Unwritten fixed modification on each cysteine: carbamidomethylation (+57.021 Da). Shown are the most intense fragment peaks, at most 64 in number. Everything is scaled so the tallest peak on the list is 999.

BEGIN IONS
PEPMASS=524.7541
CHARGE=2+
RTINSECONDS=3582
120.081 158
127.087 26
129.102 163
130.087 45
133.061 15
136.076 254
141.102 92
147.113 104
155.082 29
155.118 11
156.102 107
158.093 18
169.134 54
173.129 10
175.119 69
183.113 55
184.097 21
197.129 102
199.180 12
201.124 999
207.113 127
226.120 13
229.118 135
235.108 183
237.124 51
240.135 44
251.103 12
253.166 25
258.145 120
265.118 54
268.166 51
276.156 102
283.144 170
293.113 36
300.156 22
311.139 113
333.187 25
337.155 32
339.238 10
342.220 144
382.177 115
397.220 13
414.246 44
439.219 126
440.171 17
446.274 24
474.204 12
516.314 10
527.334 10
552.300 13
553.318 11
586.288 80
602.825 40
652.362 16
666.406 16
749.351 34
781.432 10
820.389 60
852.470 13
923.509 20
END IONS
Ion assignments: 147.113 y1+ +K, 276.156 y2+ +E, 439.219 y3+ +Y, 586.288 y4+ +F, 749.351 y5+ +Y, 820.389 y6+ +A, 229.118 b2+ +DI, 300.156 b3+ +A, 129.102 y1-H2O+, 130.087 y1-NH3+, 258.145 y2-H2O+, 201.124 a2+, 207.113 internal AY-CO, 235.108 internal AY, 265.118 internal YE-CO, 283.144 internal YF-CO, 293.113 internal YE, 311.139 internal YF, 382.177 internal AYF, 474.204 internal YFY, 120.081 immonium F, 136.076 immonium Y
Proposed peptide: DIAYFYEK
Confidence: 99%
Molecular formula: C51H69N9O15 | Error: +2.2 ppm | Share of listed intensity explained: 71% | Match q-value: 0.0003 | Species: Treponema denticola | Measured neutral mass: 1047.494 Da | Residues the ladder does not order: D1-I2

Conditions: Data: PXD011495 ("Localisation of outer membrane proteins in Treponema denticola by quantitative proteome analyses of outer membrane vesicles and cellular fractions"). Sample species: Treponema denticola ATCC 35405. Sample conditions: strain: ATCC 35405. For digestion, trypsin was used. For these measurements the instrument was Q Exactive and fragmentation was done by HCD.